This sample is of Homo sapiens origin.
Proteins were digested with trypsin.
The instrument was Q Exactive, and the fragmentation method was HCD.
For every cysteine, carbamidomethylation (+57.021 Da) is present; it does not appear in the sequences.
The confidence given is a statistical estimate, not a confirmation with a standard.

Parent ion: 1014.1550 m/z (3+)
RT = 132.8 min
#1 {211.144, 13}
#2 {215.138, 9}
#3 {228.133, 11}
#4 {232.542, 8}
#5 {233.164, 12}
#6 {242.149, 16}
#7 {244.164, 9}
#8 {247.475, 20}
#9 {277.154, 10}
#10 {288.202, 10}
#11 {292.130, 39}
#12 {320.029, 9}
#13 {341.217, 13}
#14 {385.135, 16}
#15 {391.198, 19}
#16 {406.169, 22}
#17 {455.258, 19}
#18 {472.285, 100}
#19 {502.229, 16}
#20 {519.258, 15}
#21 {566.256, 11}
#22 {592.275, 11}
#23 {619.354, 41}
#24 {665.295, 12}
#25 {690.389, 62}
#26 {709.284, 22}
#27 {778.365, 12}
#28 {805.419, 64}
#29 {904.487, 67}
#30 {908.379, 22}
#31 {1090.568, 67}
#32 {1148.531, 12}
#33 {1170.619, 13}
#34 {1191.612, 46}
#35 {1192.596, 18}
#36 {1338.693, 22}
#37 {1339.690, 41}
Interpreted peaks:
y4	472.285
y8	904.487
y9	1090.568
y7	805.419
y6	690.389
y10	1191.612
y5	619.354
b2	292.130
int(PSDFFD)	709.284
b3	406.169
y11	1338.693
y4-NH3	455.258
int(NLY)	391.198
b4-NH3	502.229
b4	519.258
int(IP)	211.144
b6-NH3	778.365
b5-NH3	665.295
y4-NH3²⁺	228.133
int(LY)	277.154
Possible sequences:
- YQNLYIPSDFFDAQFTWVDAFPLSR (highly likely, 90%)
Matched intensity: 73%
Bond coverage: 11 of 24
Protein match: Cell division cycle and apoptosis regulator protein 1 (CCAR1, Q8IX12)
Residues: 385-409
Taxon: Homo sapiens
Residues the ladder does not order: Y1-Q2, Y5-Q14, P22-R25